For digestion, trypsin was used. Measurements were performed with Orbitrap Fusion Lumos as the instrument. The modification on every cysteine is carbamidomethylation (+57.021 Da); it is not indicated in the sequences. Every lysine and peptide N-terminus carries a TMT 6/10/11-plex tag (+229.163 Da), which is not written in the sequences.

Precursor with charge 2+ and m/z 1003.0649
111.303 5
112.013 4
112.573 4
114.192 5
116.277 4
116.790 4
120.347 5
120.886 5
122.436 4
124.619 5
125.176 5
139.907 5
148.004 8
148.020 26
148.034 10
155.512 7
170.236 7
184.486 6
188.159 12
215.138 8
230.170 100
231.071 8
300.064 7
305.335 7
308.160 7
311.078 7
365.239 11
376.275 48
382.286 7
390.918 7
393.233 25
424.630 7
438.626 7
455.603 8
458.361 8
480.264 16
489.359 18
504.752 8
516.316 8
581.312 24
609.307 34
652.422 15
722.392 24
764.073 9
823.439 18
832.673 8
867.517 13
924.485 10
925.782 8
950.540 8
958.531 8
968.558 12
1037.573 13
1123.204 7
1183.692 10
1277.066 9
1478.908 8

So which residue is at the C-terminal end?
Lysine, symbol K.

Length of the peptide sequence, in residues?
It has 13 residues.

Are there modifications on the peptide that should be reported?
Modifications to report: none.

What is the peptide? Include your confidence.
YSELTTLTSQYIK
Chance of being right: 0.99
Competing matches: -

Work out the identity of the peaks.
int LT (215.138) | tag ion (230.170) | a1 (365.239) | y1 (376.275) | b1 (393.233) | b2 (480.264) | y2 (489.359) | a3 (581.312) | b3 (609.307) | y3 (652.422) | b4 (722.392) | b5 (823.439) | y5 (867.517) | b6 (924.485) | y6 (968.558) | b7 (1037.573)

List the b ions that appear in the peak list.
b1, b2, b3, b4, b5, b6 and b7.

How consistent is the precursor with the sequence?
Taking 1003.0665 as the calculated m/z, the error equals -1.6 ppm.